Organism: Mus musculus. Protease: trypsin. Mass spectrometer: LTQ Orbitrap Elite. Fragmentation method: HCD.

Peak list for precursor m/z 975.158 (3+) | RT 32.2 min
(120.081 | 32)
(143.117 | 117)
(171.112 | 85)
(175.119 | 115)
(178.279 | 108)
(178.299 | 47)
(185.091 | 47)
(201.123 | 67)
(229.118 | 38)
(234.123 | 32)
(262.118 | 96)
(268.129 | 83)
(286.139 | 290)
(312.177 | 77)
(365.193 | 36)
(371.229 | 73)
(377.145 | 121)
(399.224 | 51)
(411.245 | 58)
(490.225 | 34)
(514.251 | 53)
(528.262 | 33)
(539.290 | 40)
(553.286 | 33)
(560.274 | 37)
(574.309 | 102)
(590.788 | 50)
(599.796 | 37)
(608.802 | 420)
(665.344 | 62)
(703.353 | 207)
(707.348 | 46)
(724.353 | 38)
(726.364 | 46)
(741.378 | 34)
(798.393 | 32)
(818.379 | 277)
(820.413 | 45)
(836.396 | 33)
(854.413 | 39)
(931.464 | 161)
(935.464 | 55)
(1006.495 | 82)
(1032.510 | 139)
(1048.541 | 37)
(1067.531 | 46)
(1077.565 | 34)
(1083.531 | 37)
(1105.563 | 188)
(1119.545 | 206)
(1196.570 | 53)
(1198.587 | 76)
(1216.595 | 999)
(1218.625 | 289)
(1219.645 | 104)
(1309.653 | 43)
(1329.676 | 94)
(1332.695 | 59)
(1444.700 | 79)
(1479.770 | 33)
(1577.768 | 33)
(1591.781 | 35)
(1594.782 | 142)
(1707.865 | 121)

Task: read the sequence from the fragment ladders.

The precursor ion at m/z 975.158 carries charge 3+, so its neutral mass is 2922.452 Da.

For the y series, read from the C-terminus and start from water plus a proton (19.018):
y1 175.119: +156.101 = R
y2 312.177: +137.058 = H
y3 411.245: +99.068 = V
y4 574.309: +163.064 = Y
y5 703.353: +129.044 = E
y6 818.379: +115.026 = D
y7 931.464: +113.085 = L/I
y8 1032.510: +101.046 = T
y9 1119.545: +87.035 = S
y10 1216.595: +97.050 = P
y11 1329.676: +113.081 = L/I
y12 1444.700: +115.024 = D
y13 1591.781: +147.081 = F
Whole peptide (MH+) minus the last y ion: 1331.68 = a gap that this step does not resolve

For the b series, read from the N-terminus and start from a proton (1.007):
b2 171.112: +170.105 = a gap consistent with A + V, or G + L/I
b3 286.139: +115.027 = D
b4 399.224: +113.085 = L/I
b5 528.262: +129.038 = E
b7 741.378: +213.116 = a gap consistent with G + R, or N + V
b9 1006.495: +265.117 = a gap consistent with H + Q
b10 1105.563: +99.068 = V
b12 1332.695: +227.132 = a gap consistent with A + R, or L/I + N, or Q + V
b13 1479.770: +147.075 = F
b14 1594.782: +115.012 = D
b15 1707.865: +113.083 = L/I

Partial sequence: {170.105}DLE{213.116}{265.117}V{227.132}FDLPSTLDEYVHR. L stands for leucine or isoleucine, which have the same mass.

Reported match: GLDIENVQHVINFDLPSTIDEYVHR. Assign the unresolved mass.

Gap 170.105 -> GL (170.106)
Gap 213.116 -> NV (213.111)
Gap 265.117 -> QH (265.117)
Gap 227.132 -> IN (227.127)
Calculated mass 2922.451 Da; observed 2922.452 Da.

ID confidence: 0.99
Marked peaks:
mz,ion
120.08,Imm-F
143.12,a2
171.11,b2
175.12,y1
185.09,internal PS
201.12,internal LD-CO
229.12,internal LD
234.12,internal NF-CO
262.12,internal NF
268.13,b3-H2O
286.14,b3
312.18,y2
365.19,internal VQH
371.23,a4
377.15,internal NFD
399.22,b4
411.25,y3
490.23,internal INFD
514.25,internal PSTID
528.26,b5
553.29,b10 2+
560.27,y9 2+
574.31,y4
599.80,y10-H2O 2+
608.80,y10 2+
665.34,y11 2+
703.35,y5
724.35,b7-NH3
741.38,b7
818.38,y6
931.46,y7
1006.50,b9
1032.51,y8
1077.57,a10
1083.53,y18-NH3 2+
1105.56,b10
1119.55,y9
1198.59,y20 2+
1216.60,y10
1329.68,y11
1332.70,b12
1444.70,y12
1479.77,b13
1577.77,b14-NH3
1591.78,y13
1594.78,b14
1707.87,b15